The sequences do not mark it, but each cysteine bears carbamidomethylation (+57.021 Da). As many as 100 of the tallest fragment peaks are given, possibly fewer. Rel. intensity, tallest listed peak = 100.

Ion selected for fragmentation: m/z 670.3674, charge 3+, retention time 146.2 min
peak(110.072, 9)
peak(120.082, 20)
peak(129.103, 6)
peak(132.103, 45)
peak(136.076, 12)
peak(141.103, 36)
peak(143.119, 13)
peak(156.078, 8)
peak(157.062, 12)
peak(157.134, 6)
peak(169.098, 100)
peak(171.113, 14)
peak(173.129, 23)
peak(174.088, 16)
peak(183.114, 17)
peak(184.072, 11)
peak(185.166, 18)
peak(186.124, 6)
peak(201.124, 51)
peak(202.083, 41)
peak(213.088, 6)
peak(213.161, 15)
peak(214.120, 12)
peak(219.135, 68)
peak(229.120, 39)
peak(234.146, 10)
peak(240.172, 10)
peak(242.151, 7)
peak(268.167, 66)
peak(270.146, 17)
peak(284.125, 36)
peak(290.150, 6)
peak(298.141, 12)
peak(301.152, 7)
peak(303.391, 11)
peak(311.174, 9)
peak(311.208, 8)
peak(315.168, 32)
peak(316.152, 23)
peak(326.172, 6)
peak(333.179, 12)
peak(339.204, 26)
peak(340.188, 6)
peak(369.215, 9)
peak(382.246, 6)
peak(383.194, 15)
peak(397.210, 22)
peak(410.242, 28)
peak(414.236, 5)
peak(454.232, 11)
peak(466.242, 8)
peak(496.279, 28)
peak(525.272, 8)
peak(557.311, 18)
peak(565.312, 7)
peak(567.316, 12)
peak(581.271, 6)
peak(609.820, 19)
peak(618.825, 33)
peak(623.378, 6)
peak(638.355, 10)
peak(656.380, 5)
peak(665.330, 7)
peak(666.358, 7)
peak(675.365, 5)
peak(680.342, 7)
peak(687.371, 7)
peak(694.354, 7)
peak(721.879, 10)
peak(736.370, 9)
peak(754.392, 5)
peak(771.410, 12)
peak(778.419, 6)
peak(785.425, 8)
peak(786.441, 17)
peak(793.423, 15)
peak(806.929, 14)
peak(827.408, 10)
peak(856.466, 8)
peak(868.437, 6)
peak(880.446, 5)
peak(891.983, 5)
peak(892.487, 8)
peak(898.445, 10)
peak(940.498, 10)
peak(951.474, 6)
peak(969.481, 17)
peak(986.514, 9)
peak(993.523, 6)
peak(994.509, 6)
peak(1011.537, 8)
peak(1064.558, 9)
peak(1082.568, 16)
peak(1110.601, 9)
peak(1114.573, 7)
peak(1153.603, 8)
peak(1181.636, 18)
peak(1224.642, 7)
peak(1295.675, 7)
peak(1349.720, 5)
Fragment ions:
132.103	y(1)
219.135	y(2)
333.179	y(3)
229.120	b(2)
326.172	b(3)
397.210	b(4)
496.279	b(5)
567.316	b(6)
638.355	b(7)
785.425	b(8)
315.168	y(3)-H2O
316.152	y(3)-NH3
414.236	y(4)-H2O
201.124	a(2)
369.215	a(4)
242.151	internal-AVA
268.167	internal-PAV
284.125	internal-DPA
290.150	internal-AAF
301.152	internal-VNS
339.204	internal-PAVA
383.194	internal-DPAV
410.242	internal-PAVAA
466.242	internal-IHNT
557.311	internal-PAVAAF
110.072	immonium H
120.082	immonium F
Peptide candidates: {"IDPAVAAFVDIHNTLVNSL": "99%"}
Modified residues: none | Calculated mass: 2008.0629 Da | Error: +8.7 ppm | Explained intensity: 41% | Bonds covered: 10 of 18 | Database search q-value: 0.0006 | Precursor neutral mass: 2008.080 Da | Residues the ladder does not order: I1-D2, V9-V16

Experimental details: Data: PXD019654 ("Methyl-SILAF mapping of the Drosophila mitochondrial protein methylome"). Sampled organism(s): Drosophila melanogaster. Peptides were generated by digestion with trypsin. These are HCD spectra.